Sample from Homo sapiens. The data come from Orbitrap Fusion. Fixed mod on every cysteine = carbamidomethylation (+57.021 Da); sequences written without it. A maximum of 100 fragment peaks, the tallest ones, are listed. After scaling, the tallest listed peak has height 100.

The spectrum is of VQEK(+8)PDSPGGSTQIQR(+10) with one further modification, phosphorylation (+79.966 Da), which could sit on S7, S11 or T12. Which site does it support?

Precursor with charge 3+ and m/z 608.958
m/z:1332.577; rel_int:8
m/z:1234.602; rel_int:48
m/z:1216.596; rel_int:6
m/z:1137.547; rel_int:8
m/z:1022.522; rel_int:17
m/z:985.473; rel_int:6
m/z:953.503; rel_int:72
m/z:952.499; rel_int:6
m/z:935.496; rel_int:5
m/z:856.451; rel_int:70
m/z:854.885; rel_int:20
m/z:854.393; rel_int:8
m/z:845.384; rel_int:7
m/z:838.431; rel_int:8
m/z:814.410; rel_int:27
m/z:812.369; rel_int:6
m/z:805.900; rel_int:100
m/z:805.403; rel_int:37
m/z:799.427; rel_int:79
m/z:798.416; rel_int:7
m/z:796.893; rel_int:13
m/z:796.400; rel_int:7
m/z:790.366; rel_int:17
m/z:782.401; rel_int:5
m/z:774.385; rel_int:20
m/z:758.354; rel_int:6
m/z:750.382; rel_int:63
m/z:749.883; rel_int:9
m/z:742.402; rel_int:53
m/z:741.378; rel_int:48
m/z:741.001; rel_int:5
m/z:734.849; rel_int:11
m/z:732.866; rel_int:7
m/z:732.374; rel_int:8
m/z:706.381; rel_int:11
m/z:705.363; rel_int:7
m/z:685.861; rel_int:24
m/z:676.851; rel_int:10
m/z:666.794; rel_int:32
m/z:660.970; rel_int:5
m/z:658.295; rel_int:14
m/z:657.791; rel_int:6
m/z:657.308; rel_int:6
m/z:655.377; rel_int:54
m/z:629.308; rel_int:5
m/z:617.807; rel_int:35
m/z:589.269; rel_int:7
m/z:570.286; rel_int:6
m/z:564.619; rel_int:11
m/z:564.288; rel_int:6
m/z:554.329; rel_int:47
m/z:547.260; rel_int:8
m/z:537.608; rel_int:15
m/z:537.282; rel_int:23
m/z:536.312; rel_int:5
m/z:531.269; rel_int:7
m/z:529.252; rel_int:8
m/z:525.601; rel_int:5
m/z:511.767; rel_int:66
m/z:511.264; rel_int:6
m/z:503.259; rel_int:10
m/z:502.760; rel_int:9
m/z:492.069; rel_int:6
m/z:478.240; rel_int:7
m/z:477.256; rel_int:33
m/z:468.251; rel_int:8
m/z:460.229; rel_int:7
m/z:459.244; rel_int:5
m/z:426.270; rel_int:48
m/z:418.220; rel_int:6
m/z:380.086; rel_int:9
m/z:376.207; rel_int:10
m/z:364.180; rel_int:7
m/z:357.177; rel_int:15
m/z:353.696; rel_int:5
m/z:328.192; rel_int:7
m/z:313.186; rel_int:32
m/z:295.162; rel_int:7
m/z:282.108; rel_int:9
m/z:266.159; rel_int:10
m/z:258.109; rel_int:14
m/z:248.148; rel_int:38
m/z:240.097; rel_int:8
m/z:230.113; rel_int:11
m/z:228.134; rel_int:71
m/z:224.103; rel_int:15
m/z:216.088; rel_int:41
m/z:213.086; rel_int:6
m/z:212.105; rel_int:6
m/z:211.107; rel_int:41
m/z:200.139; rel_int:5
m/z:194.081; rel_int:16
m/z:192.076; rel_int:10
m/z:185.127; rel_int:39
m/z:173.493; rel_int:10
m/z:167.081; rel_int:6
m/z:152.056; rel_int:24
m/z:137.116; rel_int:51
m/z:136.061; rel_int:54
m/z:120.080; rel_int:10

The fragment evidence, y7 at 799.427, y8 at 856.451 and y9 at 953.503, agrees with S7 but not with S11. Fits S7, not T12: y7 at 799.427, y8 at 856.451 and y9 at 953.503. site: S7 | peptide: VQEK(+8)PDS(ph)PGGSTQIQR(+10).

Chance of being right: 0.99
Fragment matches: [(185.13, "y1"), (200.14, "a2"), (211.11, "b2-NH3"), (212.11, "int. PGG"), (213.09, "int. PD"), (228.13, "b2"), (230.11, "int. TQ"), (240.10, "int. QE-H2O"), (248.15, "int. EK(+8)-H2O"), (258.11, "int. QE"), (266.16, "int. EK(+8)"), (313.19, "y2"), (328.19, "y5^2+"), (357.18, "b3"), (380.09, "int. PDS(ph)"), (426.27, "y3"), (468.25, "y9-H2O^2+"), (477.26, "y9^2+"), (478.24, "int. EK(+8)PD"), (511.77, "y10-H3PO4^2+"), (536.31, "y4-H2O"), (554.33, "y4"), (617.81, "y12-H3PO4^2+"), (655.38, "y5"), (657.79, "y12-H2O^2+"), (666.79, "y12^2+"), (685.86, "y13-H3PO4^2+"), (705.36, "b6"), (734.85, "y13^2+"), (742.40, "y6"), (750.38, "y14-H3PO4^2+"), (774.39, "b7-H3PO4"), (782.40, "y7-NH3"), (790.37, "y14-H2O^2+"), (799.43, "y7"), (812.37, "b15-NH3^2+"), (814.41, "y15-H3PO4^2+"), (838.43, "y8-H2O"), (854.39, "y15-H2O^2+"), (854.89, "y15-NH3^2+"), (856.45, "y8"), (935.50, "y9-H2O"), (953.50, "y9"), (985.47, "b10-H3PO4"), (1022.52, "y10-H3PO4"), (1137.55, "y11-H3PO4"), (1234.60, "y12-H3PO4"), (1332.58, "y12")]